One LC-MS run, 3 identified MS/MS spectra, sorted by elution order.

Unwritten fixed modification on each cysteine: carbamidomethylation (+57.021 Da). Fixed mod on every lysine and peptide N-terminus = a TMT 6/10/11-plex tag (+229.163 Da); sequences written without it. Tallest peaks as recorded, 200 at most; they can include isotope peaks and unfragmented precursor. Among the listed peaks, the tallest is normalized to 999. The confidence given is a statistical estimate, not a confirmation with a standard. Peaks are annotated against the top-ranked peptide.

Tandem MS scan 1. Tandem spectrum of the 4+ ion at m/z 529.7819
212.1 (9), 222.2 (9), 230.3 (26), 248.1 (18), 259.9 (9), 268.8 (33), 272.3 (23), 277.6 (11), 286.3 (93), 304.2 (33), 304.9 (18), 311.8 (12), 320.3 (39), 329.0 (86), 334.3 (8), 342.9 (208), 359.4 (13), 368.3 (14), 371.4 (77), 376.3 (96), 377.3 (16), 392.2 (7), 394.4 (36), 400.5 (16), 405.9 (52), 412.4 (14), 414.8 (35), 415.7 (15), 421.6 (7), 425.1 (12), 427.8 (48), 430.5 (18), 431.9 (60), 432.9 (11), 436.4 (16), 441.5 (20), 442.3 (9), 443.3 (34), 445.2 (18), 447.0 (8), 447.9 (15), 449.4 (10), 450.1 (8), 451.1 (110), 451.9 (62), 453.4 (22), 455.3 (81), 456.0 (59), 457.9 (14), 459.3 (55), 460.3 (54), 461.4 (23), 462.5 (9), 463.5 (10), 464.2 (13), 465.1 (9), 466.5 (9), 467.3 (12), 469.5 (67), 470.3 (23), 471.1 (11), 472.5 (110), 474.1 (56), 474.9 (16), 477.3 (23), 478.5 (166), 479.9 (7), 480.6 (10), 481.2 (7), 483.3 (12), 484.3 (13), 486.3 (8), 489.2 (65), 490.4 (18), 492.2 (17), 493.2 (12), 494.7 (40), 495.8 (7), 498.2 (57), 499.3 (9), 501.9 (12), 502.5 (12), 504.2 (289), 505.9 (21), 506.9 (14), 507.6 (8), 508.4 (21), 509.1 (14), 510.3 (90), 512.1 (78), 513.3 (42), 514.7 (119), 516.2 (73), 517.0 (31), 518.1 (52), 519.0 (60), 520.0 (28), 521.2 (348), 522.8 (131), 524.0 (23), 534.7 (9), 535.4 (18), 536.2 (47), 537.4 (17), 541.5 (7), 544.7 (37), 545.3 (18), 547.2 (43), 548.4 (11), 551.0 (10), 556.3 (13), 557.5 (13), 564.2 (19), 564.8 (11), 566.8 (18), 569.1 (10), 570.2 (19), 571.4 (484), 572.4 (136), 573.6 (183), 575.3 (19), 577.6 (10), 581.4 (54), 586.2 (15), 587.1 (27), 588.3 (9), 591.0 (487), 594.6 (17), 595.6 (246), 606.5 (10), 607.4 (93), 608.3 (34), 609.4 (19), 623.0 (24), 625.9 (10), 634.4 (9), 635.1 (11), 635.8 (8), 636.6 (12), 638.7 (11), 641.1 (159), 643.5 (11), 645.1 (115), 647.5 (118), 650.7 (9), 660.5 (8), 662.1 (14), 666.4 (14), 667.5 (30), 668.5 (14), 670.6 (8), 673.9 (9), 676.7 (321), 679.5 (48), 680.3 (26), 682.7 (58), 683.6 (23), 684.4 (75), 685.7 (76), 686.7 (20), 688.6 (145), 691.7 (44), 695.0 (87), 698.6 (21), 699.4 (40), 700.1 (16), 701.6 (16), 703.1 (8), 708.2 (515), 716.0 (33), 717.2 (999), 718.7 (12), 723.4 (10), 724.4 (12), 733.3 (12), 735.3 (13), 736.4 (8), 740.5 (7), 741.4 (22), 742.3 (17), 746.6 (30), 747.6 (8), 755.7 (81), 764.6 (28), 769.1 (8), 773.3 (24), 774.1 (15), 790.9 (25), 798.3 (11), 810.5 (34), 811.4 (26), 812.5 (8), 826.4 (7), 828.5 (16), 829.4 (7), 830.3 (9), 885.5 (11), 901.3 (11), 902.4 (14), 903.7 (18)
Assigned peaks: 376.3 y1+ +K | 607.4 y3+ +AC | 595.6 y8++ | 645.1 y9++ +V | 688.6 y10++ +S | 717.2 y11++ +G | 443.3 b2+ +VN | 571.4 b3+ +Q | 286.3 b3++ | 684.4 b4+ +I | 342.9 b4++ | 741.4 b5+ +G | 514.7 b8++ +SVT | 591.0 b9++ +E(+23.96) | 755.7 b12++ +SLQ | 455.3 b7-H2O++ | 377.3 y1+ isotope | 572.4 b3+ isotope | 608.3 y3+ isotope
Top hit: VNQIGSVTESLQACK plus an aluminium ion in place of three protons (+23.958 Da), site not determined
Probability: 90%
Runners-up: none
Neutral mass: 2115.098 Da

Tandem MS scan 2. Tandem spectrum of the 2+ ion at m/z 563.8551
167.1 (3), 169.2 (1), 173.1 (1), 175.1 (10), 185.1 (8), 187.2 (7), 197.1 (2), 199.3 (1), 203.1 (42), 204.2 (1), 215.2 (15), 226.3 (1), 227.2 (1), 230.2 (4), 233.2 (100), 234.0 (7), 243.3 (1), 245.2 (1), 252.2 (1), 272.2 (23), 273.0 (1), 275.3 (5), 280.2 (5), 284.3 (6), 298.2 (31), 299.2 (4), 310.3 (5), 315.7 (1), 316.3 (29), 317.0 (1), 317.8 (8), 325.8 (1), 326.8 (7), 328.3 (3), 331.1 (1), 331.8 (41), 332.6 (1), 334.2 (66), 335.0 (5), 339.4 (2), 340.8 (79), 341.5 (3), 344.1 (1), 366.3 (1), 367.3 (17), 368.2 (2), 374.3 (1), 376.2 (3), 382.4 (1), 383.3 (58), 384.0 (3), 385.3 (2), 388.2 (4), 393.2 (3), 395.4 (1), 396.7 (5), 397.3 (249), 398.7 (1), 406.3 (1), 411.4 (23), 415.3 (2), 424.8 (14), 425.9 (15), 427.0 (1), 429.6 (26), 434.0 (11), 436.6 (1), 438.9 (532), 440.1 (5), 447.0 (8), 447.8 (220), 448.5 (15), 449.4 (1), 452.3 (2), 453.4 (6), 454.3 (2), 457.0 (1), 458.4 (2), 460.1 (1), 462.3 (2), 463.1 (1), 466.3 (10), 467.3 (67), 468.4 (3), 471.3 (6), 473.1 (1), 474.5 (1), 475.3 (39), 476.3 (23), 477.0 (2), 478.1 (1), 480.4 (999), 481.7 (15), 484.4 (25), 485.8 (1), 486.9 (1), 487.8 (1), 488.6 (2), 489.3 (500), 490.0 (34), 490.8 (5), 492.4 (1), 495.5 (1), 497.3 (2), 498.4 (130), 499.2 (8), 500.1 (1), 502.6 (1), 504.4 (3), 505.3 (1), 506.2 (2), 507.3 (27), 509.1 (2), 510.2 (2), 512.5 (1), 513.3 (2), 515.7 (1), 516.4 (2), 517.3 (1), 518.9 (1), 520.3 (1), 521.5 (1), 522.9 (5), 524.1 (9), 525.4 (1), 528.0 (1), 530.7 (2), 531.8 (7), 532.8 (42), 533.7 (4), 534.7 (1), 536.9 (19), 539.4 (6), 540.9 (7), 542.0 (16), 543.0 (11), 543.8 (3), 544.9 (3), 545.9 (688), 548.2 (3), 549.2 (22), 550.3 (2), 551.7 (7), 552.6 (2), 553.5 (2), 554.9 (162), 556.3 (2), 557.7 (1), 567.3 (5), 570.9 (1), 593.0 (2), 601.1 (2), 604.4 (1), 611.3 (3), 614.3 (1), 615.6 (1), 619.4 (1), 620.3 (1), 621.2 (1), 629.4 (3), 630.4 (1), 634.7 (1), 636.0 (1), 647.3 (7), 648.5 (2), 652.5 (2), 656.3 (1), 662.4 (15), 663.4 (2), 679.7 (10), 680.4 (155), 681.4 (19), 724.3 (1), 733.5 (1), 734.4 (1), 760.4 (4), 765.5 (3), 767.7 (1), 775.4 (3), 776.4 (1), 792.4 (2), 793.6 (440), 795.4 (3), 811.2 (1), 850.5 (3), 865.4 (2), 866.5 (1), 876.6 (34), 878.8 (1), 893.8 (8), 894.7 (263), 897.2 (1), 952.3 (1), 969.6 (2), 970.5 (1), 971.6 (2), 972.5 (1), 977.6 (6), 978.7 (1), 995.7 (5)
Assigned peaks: 233.2 y2+ +TL | 334.2 y3+ +T | 480.4 b2+ +HL | 680.4 b4+ +SL | 793.6 b5+ +L | 397.3 b5++ | 894.7 b6+ +T | 447.8 b6++ | 498.4 b7++ +T | 316.3 y3-H2O+ | 876.6 b6-H2O+ | 554.9 prec-H2O++ | 681.4 b4+ isotope
Top hit: HLSLLTTL
Probability: 99%
Runners-up: none
Neutral mass: 1125.696 Da
Termini: one end was not made by the enzyme
Residues whose order the peaks leave open: H1-L2, S3-L4

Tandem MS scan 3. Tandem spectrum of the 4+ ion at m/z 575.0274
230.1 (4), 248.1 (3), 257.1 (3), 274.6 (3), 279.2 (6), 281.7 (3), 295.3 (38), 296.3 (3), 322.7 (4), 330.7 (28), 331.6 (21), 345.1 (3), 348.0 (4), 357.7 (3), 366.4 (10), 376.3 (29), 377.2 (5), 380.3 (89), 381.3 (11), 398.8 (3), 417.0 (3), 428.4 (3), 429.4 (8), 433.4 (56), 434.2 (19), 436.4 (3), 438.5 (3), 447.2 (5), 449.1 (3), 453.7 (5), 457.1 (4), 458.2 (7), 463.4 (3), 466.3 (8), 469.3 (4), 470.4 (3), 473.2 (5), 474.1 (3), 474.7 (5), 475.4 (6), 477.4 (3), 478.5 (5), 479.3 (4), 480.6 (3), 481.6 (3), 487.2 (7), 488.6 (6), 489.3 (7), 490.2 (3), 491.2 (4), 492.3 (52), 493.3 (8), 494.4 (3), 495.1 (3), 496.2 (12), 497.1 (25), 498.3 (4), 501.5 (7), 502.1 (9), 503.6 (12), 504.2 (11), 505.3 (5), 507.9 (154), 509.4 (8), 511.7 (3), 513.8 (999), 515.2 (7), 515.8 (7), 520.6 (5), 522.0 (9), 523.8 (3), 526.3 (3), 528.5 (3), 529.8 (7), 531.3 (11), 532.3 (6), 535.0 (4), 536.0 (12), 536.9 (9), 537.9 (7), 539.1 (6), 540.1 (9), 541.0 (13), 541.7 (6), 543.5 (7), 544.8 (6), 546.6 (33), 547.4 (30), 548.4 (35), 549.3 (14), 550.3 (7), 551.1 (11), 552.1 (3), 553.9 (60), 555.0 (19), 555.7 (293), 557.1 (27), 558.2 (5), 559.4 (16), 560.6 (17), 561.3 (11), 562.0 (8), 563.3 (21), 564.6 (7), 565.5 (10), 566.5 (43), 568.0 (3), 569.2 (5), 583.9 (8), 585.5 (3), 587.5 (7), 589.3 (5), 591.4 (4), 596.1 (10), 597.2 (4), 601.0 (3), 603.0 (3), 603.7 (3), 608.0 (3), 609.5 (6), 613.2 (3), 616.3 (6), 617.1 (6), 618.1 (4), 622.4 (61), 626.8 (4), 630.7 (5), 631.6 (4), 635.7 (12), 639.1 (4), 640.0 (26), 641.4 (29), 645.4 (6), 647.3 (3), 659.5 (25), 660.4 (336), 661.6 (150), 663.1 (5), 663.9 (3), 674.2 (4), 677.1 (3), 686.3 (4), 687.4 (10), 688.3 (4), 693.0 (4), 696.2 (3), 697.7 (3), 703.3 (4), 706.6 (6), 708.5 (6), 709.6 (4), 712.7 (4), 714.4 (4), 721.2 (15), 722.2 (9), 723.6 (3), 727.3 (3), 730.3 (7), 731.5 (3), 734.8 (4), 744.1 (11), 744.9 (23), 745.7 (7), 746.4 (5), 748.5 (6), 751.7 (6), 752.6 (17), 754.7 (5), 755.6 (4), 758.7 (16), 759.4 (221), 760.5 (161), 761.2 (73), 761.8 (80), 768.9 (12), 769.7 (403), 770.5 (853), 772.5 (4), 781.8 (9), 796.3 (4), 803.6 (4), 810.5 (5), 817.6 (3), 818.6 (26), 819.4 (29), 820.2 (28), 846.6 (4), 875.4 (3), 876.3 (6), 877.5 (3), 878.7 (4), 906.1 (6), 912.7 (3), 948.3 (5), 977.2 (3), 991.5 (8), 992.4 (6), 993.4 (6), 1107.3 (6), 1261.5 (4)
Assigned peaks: 376.3 y1+ +K | 433.4 y2+ +G | 548.4 y3+ +D | 640.0 y9++ | 769.7 y11++ +PY | 819.4 y12++ +V | 492.3 b2+ +DF | 660.4 b4+ +PA | 759.4 b5+ +V | 380.3 b5++ | 553.9 b8++ +PYS | 744.9 b11++ +GWD(+23.96) | 818.6 b12++ +F | 377.2 y1+ isotope | 434.2 y2+ isotope | 493.3 b2+ isotope | 549.3 y3+ isotope | 661.6 b4+ isotope
Top hit: DFPAVPYSGWDFNDGK with an aluminium ion in place of three protons (+23.958 Da); the site is not settled
Probability: 90%
Runners-up: none
Neutral mass: 2296.080 Da

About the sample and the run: The origin of the sample is Homo sapiens. Sample conditions: material: bronchoalveolar lavage fluid supernatant; mixed groups: active TB pretreatment and end of treatment in one TMT set; extract: albumin and IgG depleted, C18 StageTip fractionated peptides; fraction: fraction 7. Peptides were produced with trypsin as the protease. Instrument: Orbitrap Fusion Lumos (fragmentation by CID). Fragment m/z values are accurate only to about 0.5.